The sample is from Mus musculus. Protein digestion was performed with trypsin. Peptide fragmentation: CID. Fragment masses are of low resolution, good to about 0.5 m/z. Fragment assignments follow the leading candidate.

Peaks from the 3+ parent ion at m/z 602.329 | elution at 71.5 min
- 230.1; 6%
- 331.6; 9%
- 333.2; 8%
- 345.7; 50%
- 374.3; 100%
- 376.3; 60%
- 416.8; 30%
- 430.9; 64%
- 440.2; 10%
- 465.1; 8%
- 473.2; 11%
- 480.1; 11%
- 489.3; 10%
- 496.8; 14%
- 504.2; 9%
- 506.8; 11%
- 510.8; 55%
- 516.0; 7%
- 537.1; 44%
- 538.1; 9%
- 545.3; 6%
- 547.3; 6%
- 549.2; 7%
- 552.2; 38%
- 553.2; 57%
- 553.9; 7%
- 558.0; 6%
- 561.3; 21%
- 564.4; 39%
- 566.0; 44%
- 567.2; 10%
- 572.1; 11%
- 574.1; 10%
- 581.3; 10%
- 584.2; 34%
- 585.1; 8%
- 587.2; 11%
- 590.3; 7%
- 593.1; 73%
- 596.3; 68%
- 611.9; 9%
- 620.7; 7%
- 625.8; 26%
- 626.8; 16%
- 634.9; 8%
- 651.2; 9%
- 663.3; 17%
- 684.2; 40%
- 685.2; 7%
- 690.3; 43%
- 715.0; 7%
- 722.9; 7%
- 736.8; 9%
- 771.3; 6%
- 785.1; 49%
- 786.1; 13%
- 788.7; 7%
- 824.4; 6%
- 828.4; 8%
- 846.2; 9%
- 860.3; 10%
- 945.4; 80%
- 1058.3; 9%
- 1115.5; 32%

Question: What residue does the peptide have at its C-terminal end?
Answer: Residue: arginine (R).

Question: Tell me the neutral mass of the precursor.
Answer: 1803.965 Da, i.e. (m/z − 1.00728) × 3.

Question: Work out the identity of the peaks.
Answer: y_3 333.2 | b_4^2 345.7 | b_5^2 374.3 | b_6^2 430.9 | b_2 440.2 | y_8^2 473.2 | y_4 480.1 | b_7^2 510.8 | y_5 537.1 | y_5 isotope 538.1 | y_10-18^2 549.2 | b_8-18^2 552.2 | b_3 553.2 | y_10^2 558.0 | b_8^2 561.3 | p-18^3 596.3 | b_9-18^2 625.8 | b_9^2 634.9 | b_10^2 663.3 | y_6 684.2 | y_6 isotope 685.2 | b_4 690.3 | b_11^2 736.8 | b_12-18^2 771.3 | y_7 785.1 | y_7 isotope 786.1 | b_6 860.3 | y_8 945.4 | y_9 1058.3 | y_10 1115.5

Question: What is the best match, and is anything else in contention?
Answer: [+229.1629]-PILHGLC[+57.0215]TFGFSAR
Chance of being right: 99%

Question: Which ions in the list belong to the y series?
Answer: y3, y4, y5, y6, y7, y8, y9 and y10.

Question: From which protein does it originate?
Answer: Peroxisomal multifunctional enzyme type 2 (Hsd17b4, P51660), residues 528 to 541.

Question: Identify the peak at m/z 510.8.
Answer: The ion b_7^2 gives the peak at m/z 510.8; it corresponds to the first 7 residues (PILHGLC), charge 2+.